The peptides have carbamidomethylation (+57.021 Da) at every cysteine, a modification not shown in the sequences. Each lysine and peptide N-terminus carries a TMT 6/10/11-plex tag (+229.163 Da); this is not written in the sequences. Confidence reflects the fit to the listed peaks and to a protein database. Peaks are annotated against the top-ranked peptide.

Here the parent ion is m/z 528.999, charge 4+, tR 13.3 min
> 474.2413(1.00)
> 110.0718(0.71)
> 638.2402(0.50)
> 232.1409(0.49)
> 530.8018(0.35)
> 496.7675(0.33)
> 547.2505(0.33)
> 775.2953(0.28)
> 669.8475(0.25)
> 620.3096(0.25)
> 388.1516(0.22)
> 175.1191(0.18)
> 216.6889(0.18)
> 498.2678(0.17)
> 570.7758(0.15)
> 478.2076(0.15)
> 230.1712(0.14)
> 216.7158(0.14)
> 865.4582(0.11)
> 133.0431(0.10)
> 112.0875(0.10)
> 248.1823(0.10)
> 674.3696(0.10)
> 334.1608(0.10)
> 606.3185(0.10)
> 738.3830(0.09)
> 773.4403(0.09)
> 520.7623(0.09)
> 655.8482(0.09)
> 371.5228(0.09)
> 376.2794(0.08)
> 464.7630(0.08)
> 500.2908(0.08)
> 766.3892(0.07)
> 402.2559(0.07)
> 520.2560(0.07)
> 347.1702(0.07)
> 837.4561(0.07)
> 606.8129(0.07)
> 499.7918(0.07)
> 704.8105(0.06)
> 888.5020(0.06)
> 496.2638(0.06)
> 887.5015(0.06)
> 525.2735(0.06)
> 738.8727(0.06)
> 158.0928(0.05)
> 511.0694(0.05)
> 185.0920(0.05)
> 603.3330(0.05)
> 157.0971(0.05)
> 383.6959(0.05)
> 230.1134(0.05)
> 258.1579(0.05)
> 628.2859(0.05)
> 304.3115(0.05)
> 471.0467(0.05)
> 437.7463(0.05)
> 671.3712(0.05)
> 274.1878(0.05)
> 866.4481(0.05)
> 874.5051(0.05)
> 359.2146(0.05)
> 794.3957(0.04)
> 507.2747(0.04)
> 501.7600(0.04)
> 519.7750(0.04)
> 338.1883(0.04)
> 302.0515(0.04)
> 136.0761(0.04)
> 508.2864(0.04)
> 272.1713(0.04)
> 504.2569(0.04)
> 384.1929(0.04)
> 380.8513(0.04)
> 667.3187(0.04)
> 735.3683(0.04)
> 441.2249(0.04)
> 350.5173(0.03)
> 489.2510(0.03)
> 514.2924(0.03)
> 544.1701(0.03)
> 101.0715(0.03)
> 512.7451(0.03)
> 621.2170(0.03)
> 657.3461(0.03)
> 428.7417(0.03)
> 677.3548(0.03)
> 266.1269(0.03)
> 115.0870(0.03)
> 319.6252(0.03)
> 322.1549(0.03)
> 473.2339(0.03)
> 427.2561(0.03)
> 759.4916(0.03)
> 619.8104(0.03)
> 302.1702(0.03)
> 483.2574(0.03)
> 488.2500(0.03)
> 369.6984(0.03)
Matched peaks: 175.1191 y(1); 232.1409 y(2); 347.1702 y(3); 478.2076 y(4); 638.2402 y(5); 319.6252 y(5)^2; 775.2953 y(6); 388.1516 y(6)^2; 547.2505 y(13)^3; 359.2146 b(1); 474.2413 b(2); 441.2249 b(5)^2; 570.7758 b(7)^2; 380.8513 b(7)^3; 620.3096 b(8)^2; 669.8475 b(9)^2; 738.3830 b(10)^2; 158.0928 y(1)-NH3; 621.2170 y(5)-NH3; 110.0718 imm H; 112.0875 imm R-NH3; 133.0431 imm C(cam); 230.1712 tag ion
ID: EDHRNVCVVHCMDGR - 99%
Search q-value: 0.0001
Source protein: Cyclin-G-associated kinase (Gak, P97874)
Precursor neutral mass: 2111.967 Da
Order not fixed by the main ion series: H3-N5, V6-C7

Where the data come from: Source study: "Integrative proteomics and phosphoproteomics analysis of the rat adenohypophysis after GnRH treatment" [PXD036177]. Sample from Rattus norvegicus. The sample: material: adenohypophysis; multiplexed conditions: negative control and GnRH (gonadorelin) treated. Enzyme: trypsin. Measured on Q Exactive HF (HCD).